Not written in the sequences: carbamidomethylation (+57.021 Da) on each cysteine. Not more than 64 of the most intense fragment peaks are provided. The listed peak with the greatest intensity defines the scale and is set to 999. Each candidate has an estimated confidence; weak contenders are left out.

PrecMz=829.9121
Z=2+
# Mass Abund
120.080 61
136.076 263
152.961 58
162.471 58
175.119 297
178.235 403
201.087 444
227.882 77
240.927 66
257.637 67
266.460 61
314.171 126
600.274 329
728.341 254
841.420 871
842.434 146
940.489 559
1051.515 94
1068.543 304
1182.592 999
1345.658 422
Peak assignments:
175.119 y1
600.274 y4
728.341 y5
841.420 y6
940.489 y7
1068.543 y8
1182.592 y9
1345.658 y10
201.087 b2
314.171 b3
1051.515 y8-NH3
120.080 imm F
136.076 imm Y
Candidates, best first:
1. EALYNQVLQYFDR [tentative]
2. EAIYNQVLQYFDR [tentative]
The I/L forms fit the peaks equally well.
Observed mass: 1657.810 Da

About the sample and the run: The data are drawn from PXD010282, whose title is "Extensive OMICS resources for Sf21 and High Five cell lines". Organisms in this study: Spodoptera frugiperda and Trichoplusia ni. Sample details: strain: High Five; material: cells; extract: tryptic peptides, high pH reversed-phase prefractionated; method: MaxQuant Andromeda peak list, HCD FTMS. Peptides were generated by digestion with trypsin. Fragment peaks have been charge-reduced to 1+ wherever their charge could be determined.